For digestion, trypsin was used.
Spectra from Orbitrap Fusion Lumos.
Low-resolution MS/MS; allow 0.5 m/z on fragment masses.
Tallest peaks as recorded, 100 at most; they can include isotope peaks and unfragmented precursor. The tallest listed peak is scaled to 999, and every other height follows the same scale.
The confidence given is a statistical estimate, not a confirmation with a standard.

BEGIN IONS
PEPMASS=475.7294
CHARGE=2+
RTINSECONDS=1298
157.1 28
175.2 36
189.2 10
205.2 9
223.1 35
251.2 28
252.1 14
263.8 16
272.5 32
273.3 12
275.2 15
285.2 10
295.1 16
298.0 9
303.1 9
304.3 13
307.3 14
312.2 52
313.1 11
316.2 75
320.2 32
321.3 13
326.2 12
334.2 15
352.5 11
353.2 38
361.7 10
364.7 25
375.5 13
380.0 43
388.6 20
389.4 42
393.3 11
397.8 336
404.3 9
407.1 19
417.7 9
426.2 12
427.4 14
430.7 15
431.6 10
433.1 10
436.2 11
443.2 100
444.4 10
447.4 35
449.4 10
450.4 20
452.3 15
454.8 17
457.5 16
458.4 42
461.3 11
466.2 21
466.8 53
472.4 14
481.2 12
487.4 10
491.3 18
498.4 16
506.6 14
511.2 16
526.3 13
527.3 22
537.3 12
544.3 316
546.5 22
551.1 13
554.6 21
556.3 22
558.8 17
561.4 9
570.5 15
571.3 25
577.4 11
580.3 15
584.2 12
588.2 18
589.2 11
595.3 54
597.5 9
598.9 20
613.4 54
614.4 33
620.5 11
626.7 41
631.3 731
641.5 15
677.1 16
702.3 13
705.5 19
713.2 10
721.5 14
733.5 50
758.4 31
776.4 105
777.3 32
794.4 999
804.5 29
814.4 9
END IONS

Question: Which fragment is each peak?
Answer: 175.2 = y(1)+ | 312.2 = y(2)+ | 443.2 = y(3)+ | 544.3 = y(4)+ | 631.3 = y(5)+ | 316.2 = y(5)++ | 794.4 = y(6)+ | 397.8 = y(6)++ | 447.4 = y(7)++ | 320.2 = b(3)+ | 527.3 = y(4)-NH3+ | 613.4 = y(5)-H2O+ | 758.4 = b(7)-H2O+ | 776.4 = b(7)+ or y(6)-H2O+ | 466.8 = precursor-H2O++ | 444.4 = y(3)+ iso1

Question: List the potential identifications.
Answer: GVYSTMHR
Conf.: almost certain

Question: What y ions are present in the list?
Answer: y1, y2, y3, y4, y5, y6 and y7.

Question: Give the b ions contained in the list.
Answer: b3.

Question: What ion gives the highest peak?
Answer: The ion y(6)+ gives the peak at m/z 794.4; it corresponds to the last 6 residues (YSTMHR), charge 1+.

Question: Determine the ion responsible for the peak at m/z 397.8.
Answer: The ion y(6)++ gives the peak at m/z 397.8; it corresponds to the last 6 residues (YSTMHR), charge 2+.